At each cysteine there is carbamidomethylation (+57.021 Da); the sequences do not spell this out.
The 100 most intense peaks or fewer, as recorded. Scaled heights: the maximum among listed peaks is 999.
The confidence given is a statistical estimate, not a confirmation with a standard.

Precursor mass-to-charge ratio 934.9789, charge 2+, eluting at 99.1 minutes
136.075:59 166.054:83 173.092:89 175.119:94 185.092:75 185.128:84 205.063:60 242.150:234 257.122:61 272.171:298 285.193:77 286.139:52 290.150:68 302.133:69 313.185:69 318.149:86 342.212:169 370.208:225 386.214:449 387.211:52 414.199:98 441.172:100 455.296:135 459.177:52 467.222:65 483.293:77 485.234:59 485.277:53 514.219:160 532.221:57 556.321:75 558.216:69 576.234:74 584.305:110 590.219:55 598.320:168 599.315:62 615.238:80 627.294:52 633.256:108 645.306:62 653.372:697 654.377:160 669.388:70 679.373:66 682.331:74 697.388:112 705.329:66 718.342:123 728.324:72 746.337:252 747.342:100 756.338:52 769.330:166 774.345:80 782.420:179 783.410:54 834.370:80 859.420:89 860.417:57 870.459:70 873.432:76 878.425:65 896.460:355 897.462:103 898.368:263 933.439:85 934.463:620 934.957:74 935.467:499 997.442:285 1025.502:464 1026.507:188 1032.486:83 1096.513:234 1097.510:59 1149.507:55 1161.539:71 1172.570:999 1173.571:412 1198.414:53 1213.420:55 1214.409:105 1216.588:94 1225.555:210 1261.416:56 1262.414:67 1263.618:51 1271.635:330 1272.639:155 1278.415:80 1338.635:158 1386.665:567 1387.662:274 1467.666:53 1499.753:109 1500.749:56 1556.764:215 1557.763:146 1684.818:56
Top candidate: IAGAGLDVFENEPAVNPR [high]
PTMs: none
Theoretical neutral mass: 1867.9428 Da
Error: +0.2 ppm
Intensity explained: 56%
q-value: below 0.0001
Stretches of unproven order: none
Assignments:
  175.119 y1
  185.128 b2
  242.150 b3
  257.122 internal AGAG
  272.171 y2
  285.193 a4
  286.139 internal GLD
  313.185 b4
  342.212 a5
  370.208 b5
  386.214 y3
  455.296 a6
  483.293 b6
  485.277 y4
  556.321 y5
  598.320 b7
  653.372 y6
  654.377 y6 iso1
  669.388 a8
  679.373 b8-H2O
  697.388 b8
  782.420 y7
  878.425 y17++
  896.460 y8
  897.462 y8 iso1
  1025.502 y9
  1026.507 y9 iso1
  1172.570 y10
  1173.571 y10 iso1
  1216.588 b12
  1271.635 y11
  1272.639 y11 iso1
  1386.665 y12
  1387.662 y12 iso1
  1499.753 y13
  1500.749 y13 iso1
  1556.764 y14
  1557.763 y14 iso1
  1684.818 y16
Probable second peptide in the scan: TAETELEVVEGM[Oxidation]QFDR, 2+, precursor 935.42. Ions: b2 173.092, b3 302.133, b5 532.221, b6 645.306, y6 769.330, y7 898.368, y8 997.442, y9 1096.513, y10 1225.555, y11 1338.635

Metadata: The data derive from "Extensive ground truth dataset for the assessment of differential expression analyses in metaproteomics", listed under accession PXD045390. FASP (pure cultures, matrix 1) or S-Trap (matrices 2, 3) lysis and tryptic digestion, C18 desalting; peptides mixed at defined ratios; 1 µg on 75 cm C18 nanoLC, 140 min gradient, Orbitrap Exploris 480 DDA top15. Cleavage enzyme: trypsin. Fragmentation by HCD; spectra measured on Orbitrap Exploris 480.